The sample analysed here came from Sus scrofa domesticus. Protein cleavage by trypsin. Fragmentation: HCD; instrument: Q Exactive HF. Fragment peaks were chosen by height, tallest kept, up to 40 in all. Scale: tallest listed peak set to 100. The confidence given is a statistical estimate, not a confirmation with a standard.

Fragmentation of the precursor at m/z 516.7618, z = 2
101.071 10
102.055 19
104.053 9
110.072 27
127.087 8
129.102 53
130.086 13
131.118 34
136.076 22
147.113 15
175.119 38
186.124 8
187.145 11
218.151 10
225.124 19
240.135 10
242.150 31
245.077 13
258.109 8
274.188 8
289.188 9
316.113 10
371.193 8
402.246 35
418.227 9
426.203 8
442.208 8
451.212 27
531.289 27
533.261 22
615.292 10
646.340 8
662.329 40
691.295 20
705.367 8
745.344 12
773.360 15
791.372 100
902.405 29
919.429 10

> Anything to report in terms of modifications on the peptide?
No, there is none to report.

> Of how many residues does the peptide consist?
9 amino acid residues.

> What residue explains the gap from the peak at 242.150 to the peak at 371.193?
Spacing 129.043 -> glutamate (E), residue mass 129.043.

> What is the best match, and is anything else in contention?
  LQEMEGAVR	0.99

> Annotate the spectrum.
m/z 101.071: imm(Q)
m/z 102.055: imm(E)
m/z 104.053: imm(M)
m/z 175.119: y1
m/z 225.124: b2-NH3
m/z 242.150: b2
m/z 258.109: internal QE
m/z 274.188: y2
m/z 371.193: b3
m/z 402.246: y4
m/z 451.212: y8-H2O++
m/z 531.289: y5
m/z 662.329: y6
m/z 773.360: y7-H2O
m/z 791.372: y7
m/z 902.405: y8-NH3
m/z 919.429: y8

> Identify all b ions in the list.
b2 and b3.

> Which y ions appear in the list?
y1, y2, y4, y5, y6, y7 and y8.

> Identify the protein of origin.
Myosin-11 (A0A480XQF0), residues 1831 to 1839; number of other genes with the same peptide: 15.